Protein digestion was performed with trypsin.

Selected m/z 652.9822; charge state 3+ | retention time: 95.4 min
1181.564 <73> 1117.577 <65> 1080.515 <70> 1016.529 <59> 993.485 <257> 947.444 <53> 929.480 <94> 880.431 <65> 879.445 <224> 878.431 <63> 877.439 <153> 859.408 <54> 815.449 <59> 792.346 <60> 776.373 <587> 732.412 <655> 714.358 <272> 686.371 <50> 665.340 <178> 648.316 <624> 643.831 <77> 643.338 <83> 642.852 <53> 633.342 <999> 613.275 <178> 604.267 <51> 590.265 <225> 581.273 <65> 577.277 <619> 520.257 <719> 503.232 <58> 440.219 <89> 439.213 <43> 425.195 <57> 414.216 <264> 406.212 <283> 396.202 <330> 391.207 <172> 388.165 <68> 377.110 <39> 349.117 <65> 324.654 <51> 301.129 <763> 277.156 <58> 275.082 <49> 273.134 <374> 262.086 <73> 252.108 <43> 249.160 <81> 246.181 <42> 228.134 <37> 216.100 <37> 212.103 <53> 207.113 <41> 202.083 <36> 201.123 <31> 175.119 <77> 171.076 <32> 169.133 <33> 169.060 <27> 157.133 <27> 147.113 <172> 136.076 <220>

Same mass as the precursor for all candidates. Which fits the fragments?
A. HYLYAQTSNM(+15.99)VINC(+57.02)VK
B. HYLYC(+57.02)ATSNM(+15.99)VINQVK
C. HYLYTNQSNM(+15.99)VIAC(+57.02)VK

Which one? A, HYLYAQTSNM(+15.99)VINC(+57.02)VK. Count of matched b and y ions: 19 for A, 6 for B and 7 for C.

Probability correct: 99%
Peak annotations: 147.113 y1; 246.181 y2; 406.212 y3; 520.257 y4; 633.342 y5; 732.412 y6; 879.445 y7; 440.219 y7++; 993.485 y8; 1080.515 y9; 1181.564 y10; 301.129 b2; 414.216 b3; 577.277 b4; 648.316 b5; 324.654 b5++; 776.373 b6; 439.213 b7++; 613.275 b10++; 503.232 y4-NH3; 815.449 y7-CH4SO; 396.202 b3-H2O; 859.408 b7-H2O; 604.267 b10-H2O++; 273.134 a2; 202.083 int SN; 228.134 int IN; 249.160 int YL-CO; 262.086 int NM(+15.99); 275.082 int NC(+57.02); 277.156 int YL; 349.117 int SNM(+15.99); 388.165 int INC(+57.02); 136.076 Imm-Y